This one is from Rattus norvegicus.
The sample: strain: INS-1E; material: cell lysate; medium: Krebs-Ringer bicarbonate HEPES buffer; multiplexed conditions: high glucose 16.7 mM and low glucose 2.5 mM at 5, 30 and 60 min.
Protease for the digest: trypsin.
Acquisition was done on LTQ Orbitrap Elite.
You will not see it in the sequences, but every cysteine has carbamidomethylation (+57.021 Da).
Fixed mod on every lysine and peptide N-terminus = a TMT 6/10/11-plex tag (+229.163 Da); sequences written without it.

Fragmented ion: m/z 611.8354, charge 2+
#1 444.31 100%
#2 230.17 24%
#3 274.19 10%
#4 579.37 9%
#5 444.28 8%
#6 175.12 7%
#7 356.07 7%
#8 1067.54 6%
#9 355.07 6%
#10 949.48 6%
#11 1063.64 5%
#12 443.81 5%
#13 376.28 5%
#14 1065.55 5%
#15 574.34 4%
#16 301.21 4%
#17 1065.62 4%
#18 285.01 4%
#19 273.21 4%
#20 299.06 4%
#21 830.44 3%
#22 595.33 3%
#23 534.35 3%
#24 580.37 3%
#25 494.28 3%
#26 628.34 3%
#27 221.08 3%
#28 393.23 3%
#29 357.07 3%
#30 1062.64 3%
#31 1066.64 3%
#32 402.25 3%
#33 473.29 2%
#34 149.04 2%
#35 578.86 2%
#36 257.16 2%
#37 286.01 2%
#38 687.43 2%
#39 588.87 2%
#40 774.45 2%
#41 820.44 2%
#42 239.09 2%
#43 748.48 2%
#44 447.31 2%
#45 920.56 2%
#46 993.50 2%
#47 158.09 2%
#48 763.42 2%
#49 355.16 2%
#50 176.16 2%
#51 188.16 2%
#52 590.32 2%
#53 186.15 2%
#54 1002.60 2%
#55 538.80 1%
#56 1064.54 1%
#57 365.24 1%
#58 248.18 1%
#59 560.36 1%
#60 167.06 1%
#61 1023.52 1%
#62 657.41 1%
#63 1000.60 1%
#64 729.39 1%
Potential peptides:
#1 YTTPAGEVR (99%)
Molecular formula: C51[13C]4H88N13[15N]O17
Explained intensity: 23%
Cleavages seen: 7 of 8
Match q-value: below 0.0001
Order not fixed by the main ion series: P4-A5
Identified fragments:
175.12: y1+
274.19: y2+
628.34: y6+
729.39: y7+
830.44: y8+
393.23: b1+
494.28: b2+
595.33: b3+
763.42: b5+
820.44: b6+
949.48: b7+
158.09: y1-NH3+
257.16: y2-NH3+
365.24: a1+
230.17: intact tag